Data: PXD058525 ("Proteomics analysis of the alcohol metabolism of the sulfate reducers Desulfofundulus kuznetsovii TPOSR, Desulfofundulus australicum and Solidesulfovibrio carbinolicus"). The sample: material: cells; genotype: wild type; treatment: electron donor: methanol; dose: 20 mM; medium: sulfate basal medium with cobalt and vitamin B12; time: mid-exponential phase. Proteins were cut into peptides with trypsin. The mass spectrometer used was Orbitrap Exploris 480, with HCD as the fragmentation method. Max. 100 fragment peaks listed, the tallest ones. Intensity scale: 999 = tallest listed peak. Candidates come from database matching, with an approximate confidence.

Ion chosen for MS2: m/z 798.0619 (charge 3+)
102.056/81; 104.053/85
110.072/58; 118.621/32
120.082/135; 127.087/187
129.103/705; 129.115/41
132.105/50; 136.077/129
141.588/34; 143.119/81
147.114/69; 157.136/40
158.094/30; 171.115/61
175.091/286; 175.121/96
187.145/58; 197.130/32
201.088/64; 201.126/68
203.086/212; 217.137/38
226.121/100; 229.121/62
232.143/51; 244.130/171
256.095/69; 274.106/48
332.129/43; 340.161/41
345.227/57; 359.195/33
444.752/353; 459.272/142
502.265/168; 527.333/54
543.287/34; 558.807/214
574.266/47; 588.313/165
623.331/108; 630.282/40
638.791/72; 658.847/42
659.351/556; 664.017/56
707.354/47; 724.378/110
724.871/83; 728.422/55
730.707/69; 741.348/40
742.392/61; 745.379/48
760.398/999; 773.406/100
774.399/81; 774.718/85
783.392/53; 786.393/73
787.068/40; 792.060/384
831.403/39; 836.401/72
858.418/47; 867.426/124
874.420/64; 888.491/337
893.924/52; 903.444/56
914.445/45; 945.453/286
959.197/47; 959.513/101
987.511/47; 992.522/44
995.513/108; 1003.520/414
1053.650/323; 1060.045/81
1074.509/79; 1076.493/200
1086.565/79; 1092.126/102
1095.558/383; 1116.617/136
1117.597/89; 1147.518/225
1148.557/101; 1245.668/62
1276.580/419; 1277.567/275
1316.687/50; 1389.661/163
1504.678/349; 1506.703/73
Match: AMAETLRGDMAELDKTAENIGR (99%)
Elemental formula: C97H166N30O36S2
Precursor mass error: +4.9 ppm
Matched intensity: 67%
Precursor neutral mass: 2391.164 Da
Stretches of unproven order: A1-M2, T5-R7, G8-D9
Ions assigned: 175.121 is y1, 232.143 is y2, 345.227 is y3, 459.272 is y4, 588.313 is y5, 659.351 is y6, 760.398 is y7, 888.491 is y8, 444.752 is y8(2+), 1003.520 is y9, 502.265 is y9(2+), 1116.617 is y10, 558.807 is y10(2+), 1245.668 is y11, 623.331 is y11(2+), 1316.687 is y12, 658.847 is y12(2+), 724.378 is y13(2+), 995.513 is y18(2+), 1060.045 is y19(2+), 1095.558 is y20(2+), 730.707 is y20(3+), 203.086 is b2, 773.406 is b7, 945.453 is b9, 1076.493 is b10, 1147.518 is b11, 574.266 is b11(2+), 1276.580 is b12, 638.791 is b12(2+), 1389.661 is b13, 1504.678 is b14, 867.426 is b16(2+), 158.094 is y1-17, 742.392 is y7-18, 1086.565 is y20-18(2+), 630.282 is b12-17(2+), 858.418 is b16-18(2+), 893.924 is b17-18(2+), 175.091 is a2, 792.060 is precursor-18(3+), 143.119 is internal IG-28, 171.115 is internal IG, 201.088 is internal AE, 201.126 is internal LD-28, 229.121 is internal LD, 244.130 is internal DK, 332.129 is internal MAE, 102.056 is E immonium, 104.053 is M immonium, 129.115 is R immonium